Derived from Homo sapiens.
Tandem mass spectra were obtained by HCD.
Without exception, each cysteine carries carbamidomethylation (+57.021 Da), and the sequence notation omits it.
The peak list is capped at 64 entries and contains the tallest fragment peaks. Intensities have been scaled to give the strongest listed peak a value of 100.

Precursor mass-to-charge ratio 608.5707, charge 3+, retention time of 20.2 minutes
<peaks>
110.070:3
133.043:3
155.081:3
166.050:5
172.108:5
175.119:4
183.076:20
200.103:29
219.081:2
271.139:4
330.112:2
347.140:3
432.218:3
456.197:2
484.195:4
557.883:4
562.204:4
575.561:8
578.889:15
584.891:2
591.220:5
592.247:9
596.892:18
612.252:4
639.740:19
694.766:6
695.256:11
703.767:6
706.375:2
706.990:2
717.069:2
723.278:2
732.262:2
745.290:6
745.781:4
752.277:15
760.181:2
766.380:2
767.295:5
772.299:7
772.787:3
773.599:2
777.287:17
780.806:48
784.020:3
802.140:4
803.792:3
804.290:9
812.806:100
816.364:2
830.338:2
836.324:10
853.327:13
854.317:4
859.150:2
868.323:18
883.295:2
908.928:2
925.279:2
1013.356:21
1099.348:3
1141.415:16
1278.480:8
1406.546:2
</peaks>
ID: AQAM(+15.99)QHQCTCCQER, probability 0.99
Molecular formula: C67H110N26O26S4
Theoretical neutral mass: 1822.6967 Da
Precursor error: -3.5 ppm
Explained intensity: 74%
Bonds covered: 12 of 13
Residues the ladder does not order: Q12-E13
Fragment matches: 110.070: Imm-H | 133.043: Imm-C(cam) | 172.108: a2 | 175.119: y1 | 183.076: b2-NH3 | 200.103: b2 | 219.081: AM(+15.99) internal | 271.139: b3 | 347.140: QAM(+15.99) internal | 432.218: y3 | 484.195: AM(+15.99)QH internal | 562.204: y8-H2O++ | 584.891: y13+++ | 592.247: y4 | 639.740: y9++ | 694.766: y10-H2O++ | 695.256: y10-NH3++ | 703.767: y10++ | 745.290: y11-CH4SO++ | 752.277: y5 | 777.287: y11++ | 780.806: y12-CH4SO++ | 804.290: y12-NH3++ | 812.806: y12++ | 853.327: y6 | 868.323: y13-NH3++ | 1013.356: y7 | 1141.415: y8 | 1278.480: y9